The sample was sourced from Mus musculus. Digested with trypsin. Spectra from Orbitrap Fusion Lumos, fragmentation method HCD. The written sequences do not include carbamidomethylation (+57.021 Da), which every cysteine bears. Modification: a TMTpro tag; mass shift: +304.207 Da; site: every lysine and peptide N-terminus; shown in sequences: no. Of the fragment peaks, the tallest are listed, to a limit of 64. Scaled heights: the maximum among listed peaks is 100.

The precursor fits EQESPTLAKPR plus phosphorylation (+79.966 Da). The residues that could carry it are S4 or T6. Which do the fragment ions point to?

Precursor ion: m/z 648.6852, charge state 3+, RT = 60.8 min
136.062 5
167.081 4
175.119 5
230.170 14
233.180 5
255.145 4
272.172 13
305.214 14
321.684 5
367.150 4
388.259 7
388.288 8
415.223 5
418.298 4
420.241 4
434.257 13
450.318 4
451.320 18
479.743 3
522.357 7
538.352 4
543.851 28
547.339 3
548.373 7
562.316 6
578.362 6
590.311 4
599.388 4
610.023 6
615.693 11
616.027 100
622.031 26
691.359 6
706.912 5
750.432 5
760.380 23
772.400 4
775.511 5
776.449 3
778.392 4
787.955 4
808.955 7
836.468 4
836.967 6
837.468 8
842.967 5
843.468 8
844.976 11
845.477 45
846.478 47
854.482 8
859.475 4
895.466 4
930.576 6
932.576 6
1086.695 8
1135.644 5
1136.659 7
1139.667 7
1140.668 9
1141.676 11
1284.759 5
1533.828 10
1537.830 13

The modification resides on S4; written in full, EQES(ph)PTLAKPR. S4 accounts for y7^2 at 543.851 and y7 at 1086.695, which T6 cannot do.

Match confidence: 99%
Marked peaks:
y1: 175.119
y2-17: 255.145
y2: 272.172
cleaved tag: 305.214
y4^2: 388.259
b1: 434.257
y7^2: 543.851
b2: 562.316
y8-98^2: 578.362
precursor-98^3: 616.027
b3: 691.359
y10-98^2: 706.912
b4-98: 760.380
y4: 775.511
b9-98^2: 787.955
y7: 1086.695
y9-98: 1284.759